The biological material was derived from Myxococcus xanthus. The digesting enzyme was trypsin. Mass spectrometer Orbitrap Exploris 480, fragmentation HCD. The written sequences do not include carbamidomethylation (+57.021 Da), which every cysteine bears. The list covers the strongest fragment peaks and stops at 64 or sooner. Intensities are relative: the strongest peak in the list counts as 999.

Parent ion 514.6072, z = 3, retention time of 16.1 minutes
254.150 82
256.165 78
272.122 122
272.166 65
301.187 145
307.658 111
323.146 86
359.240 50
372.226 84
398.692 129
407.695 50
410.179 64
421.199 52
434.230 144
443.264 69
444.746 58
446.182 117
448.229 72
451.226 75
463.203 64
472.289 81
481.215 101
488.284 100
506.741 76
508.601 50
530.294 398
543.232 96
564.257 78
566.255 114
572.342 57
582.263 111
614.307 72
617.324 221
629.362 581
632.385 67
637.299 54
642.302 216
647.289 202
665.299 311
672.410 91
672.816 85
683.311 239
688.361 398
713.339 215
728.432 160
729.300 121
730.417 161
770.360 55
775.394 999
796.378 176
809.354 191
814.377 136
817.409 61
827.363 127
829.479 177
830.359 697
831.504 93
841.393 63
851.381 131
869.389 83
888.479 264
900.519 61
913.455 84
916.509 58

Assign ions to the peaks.
301.187 y3; 372.226 y4; 443.264 y5; 530.294 y6; 629.362 y7; 728.432 y8; 829.479 y9; 900.519 y10; 446.182 b3; 543.232 b4; 272.122 b4(2+); 642.302 b5; 713.339 b6; 814.377 b7; 407.695 b7(2+); 913.455 b8; 796.378 b7-18; 398.692 b7-18(2+); 448.229 b8-18(2+); 614.307 a5; 508.601 precursor-18(3+)

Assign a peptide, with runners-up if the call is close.
CREPVATVVSAAGPK
Confidence: 0.99
Could also be: none found

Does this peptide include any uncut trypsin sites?
missed=1; after R2.

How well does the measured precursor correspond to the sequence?
The computed m/z is 514.6083; the error is therefore -2.2 ppm.

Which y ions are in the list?
y3, y4, y5, y6, y7, y8, y9 and y10.